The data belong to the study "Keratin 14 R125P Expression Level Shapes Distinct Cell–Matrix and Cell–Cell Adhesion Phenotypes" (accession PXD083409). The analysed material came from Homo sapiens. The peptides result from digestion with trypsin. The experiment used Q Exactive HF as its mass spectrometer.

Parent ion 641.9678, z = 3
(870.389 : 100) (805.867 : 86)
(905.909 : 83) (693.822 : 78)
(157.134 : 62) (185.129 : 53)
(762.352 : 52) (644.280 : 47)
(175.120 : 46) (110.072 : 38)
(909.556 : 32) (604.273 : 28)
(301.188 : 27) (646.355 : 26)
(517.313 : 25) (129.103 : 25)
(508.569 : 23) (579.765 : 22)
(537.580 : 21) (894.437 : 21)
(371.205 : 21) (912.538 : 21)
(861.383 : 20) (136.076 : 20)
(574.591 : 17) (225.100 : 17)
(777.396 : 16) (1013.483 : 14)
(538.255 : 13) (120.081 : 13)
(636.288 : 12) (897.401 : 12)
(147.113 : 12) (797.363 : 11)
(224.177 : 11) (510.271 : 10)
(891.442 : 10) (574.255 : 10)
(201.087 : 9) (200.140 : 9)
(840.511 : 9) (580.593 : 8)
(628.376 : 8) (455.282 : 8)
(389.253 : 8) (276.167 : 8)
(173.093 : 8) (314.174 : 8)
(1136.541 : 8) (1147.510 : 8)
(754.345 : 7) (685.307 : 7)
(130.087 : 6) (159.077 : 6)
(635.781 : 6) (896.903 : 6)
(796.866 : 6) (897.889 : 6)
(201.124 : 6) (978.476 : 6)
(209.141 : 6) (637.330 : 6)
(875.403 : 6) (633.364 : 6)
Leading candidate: LAESHVESASNMEQLTR plus a sodium ion in place of a proton (+21.982 Da), site not determined (good)
Protein: Laminin subunit gamma-2 (LAMC2, Q13753)
Organism: Homo sapiens
Measured neutral mass: 1922.882 Da
Annotated peaks:
(870.389 : 100)[y15 2+] (805.867 : 86)[y14 2+]
(905.909 : 83)[y16 2+] (693.822 : 78)[y12 2+]
(157.134 : 62)[a2] (185.129 : 53)[b2]
(762.352 : 52)[y13 2+] (644.280 : 47)[y11 2+]
(175.120 : 46)[y1] (110.072 : 38)[Imm-H]
(909.556 : 32)[?] (604.273 : 28)[y16 3+]
(301.188 : 27)[?] (646.355 : 26)[y5]
(517.313 : 25)[y4] (129.103 : 25)[?]
(508.569 : 23)[?] (579.765 : 22)[?]
(537.580 : 21)[y14 3+] (894.437 : 21)[?]
(371.205 : 21)[?] (912.538 : 21)[?]
(861.383 : 20)[y15-H2O 2+] (136.076 : 20)[?]
(574.591 : 17)[?] (225.100 : 17)[internal SH]
(777.396 : 16)[y6] (1013.483 : 14)[?]
(538.255 : 13)[?] (120.081 : 13)[?]
(636.288 : 12)[precursor-NH3 3+] (897.401 : 12)[y16-NH3 2+]
(147.113 : 12)[?] (797.363 : 11)[y14-NH3 2+]
(224.177 : 11)[?] (510.271 : 10)[?]
(891.442 : 10)[y7] (574.255 : 10)[b11 2+]
(201.087 : 9)[internal AE] (200.140 : 9)[?]
(840.511 : 9)[?] (580.593 : 8)[y15 3+]
(628.376 : 8)[?] (455.282 : 8)[?]
(389.253 : 8)[y3] (276.167 : 8)[y2]
(173.093 : 8)[internal AE-CO] (314.174 : 8)[b3]
(1136.541 : 8)[y10] (1147.510 : 8)[b11]
(754.345 : 7)[?] (685.307 : 7)[y12-NH3 2+]
(130.087 : 6)[?] (159.077 : 6)[internal SA]
(635.781 : 6)[y11-NH3 2+] (896.903 : 6)[y16-H2O 2+]
(796.866 : 6)[y14-H2O 2+] (897.889 : 6)[?]
(201.124 : 6)[?] (978.476 : 6)[y8]
(209.141 : 6)[?] (637.330 : 6)[b6]
(875.403 : 6)[?] (633.364 : 6)[?]